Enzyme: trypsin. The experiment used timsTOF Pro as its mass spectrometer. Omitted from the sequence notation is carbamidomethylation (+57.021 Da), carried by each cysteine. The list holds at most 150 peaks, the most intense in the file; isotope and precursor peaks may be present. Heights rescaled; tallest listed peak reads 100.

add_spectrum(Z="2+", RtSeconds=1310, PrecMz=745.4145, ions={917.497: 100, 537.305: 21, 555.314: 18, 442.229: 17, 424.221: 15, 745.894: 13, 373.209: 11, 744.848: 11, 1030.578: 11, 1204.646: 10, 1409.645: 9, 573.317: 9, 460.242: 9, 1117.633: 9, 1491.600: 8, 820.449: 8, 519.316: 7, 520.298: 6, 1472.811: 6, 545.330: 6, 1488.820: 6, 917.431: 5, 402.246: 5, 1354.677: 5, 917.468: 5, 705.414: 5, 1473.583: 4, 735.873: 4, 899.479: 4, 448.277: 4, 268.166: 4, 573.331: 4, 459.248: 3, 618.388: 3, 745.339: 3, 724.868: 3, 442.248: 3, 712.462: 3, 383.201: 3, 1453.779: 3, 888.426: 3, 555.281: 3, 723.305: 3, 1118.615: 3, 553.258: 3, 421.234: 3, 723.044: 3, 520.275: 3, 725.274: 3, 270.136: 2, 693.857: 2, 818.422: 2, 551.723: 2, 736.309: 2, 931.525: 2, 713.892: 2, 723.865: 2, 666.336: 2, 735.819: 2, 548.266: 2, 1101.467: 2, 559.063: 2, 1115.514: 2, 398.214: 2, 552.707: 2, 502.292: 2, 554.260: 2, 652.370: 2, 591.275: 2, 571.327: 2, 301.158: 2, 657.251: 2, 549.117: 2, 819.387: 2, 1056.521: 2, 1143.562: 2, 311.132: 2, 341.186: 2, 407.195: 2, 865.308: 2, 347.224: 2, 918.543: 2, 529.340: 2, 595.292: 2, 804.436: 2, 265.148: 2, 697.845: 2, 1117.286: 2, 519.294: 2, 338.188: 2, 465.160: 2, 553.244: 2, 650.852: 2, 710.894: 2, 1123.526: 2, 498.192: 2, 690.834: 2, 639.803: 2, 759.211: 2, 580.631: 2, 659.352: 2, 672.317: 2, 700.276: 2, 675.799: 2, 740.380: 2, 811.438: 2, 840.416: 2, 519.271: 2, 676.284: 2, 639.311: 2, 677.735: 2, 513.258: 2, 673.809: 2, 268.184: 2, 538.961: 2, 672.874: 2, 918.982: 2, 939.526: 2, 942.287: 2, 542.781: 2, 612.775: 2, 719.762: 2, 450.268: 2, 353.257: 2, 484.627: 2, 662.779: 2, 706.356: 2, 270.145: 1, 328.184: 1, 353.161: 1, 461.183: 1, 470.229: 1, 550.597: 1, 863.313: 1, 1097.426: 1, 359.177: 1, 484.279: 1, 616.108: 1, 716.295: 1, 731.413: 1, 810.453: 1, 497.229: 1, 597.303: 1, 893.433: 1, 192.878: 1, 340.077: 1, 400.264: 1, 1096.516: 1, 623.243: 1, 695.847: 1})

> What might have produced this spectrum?
ATISSLPDSVATVTK (prob. 0.99)

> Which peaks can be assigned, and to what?
347.224: y3
448.277: y4
519.316: y5
618.388: y6
705.414: y7
820.449: y8
917.497: y9
459.248: y9^2
1030.578: y10
1117.633: y11
1204.646: y12
373.209: b4
460.242: b5
573.331: b6
502.292: y5-NH3
899.479: y9-H2O
650.852: y13-NH3^2
268.166: b3-H2O
442.229: b5-H2O
555.314: b6-H2O
652.370: b7-H2O
545.330: a6
470.229: int PDSVA

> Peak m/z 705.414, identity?
That peak, m/z 705.414, is y7: the last 7 residues (SVATVTK), charge 1+.

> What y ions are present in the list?
y3, y4, y5, y6, y7, y8, y9, y10, y11 and y12.

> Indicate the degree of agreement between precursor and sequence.
Using the theoretical m/z of 745.4090, one obtains an error of +7.3 ppm.

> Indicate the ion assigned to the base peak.
The annotation at m/z 917.497 is y9, which stands for the last 9 residues (PDSVATVTK), charge 1+.